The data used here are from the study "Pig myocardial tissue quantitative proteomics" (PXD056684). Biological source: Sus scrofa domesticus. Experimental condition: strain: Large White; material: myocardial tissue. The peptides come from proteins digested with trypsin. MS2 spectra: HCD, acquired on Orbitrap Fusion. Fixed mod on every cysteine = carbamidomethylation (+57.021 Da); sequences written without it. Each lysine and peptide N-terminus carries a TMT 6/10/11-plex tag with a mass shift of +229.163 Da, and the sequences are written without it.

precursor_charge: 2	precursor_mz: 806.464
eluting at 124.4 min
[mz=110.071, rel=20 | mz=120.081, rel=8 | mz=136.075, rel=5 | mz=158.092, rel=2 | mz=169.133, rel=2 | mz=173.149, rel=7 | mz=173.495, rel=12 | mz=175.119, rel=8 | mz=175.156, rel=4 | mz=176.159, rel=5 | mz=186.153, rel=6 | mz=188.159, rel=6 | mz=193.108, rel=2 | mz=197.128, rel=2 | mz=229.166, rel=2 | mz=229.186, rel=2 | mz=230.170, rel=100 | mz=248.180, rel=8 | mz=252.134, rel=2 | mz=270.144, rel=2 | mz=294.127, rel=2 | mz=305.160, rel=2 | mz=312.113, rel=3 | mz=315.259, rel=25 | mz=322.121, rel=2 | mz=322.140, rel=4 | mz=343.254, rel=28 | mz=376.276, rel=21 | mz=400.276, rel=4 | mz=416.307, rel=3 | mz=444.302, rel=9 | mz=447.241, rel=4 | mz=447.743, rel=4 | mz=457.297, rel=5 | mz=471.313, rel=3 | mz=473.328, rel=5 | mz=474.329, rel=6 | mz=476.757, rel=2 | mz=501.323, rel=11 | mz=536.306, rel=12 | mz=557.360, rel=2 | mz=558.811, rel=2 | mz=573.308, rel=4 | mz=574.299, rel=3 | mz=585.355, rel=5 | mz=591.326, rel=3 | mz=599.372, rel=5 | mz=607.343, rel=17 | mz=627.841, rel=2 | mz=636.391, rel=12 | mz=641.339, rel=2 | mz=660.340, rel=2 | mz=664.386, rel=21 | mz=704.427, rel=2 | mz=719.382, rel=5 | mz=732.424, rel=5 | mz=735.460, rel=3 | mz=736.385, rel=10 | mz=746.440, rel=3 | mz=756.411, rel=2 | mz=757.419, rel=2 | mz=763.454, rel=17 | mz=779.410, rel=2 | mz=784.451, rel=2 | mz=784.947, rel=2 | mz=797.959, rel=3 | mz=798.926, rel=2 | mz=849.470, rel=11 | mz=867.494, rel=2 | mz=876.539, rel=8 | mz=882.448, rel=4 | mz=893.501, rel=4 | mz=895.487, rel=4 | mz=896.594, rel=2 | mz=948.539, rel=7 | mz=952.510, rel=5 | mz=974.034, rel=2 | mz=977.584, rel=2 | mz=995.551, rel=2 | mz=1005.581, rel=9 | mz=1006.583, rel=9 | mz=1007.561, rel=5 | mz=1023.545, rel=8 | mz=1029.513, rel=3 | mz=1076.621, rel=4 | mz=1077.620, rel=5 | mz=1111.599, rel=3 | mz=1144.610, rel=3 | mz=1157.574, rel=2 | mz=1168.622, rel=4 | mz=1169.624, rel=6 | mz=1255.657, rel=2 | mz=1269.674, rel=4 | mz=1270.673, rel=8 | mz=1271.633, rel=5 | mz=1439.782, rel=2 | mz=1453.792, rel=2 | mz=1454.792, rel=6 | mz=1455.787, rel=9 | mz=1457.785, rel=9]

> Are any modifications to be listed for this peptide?
None.

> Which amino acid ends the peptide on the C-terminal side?
Lysine (K)

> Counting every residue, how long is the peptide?
10 residues in total.

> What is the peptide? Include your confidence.
- LTGYVLEACK: 99%

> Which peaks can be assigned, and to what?
m/z 136.075: imm. Y
m/z 230.170: cleaved tag
m/z 315.259: a1
m/z 322.140: internal TGY
m/z 343.254: b1
m/z 376.276: y1
m/z 416.307: a2
m/z 444.302: b2
m/z 473.328: a3
m/z 501.323: b3
m/z 536.306: y2
m/z 607.343: y3
m/z 636.391: a4
m/z 664.386: b4
m/z 735.460: a5
m/z 736.385: y4
m/z 763.454: b5
m/z 849.470: y5
m/z 876.539: b6
m/z 948.539: y6
m/z 977.584: a7
m/z 1005.581: b7
m/z 1006.583: b7 13C
m/z 1076.621: b8
m/z 1077.620: b8 13C
m/z 1111.599: y7
m/z 1168.622: y8
m/z 1169.624: y8 13C
m/z 1269.674: y9
Looks chimeric with: INQFYGAPTAFR, 2+, precursor 807.44. Ions: y1 175.119, b2 457.297, b3 585.355, y5 591.326, y7 719.382, b4 732.424, y8 882.448, b5 895.487, b6 952.510, b7 1023.545, y9 1029.513, y10 1157.574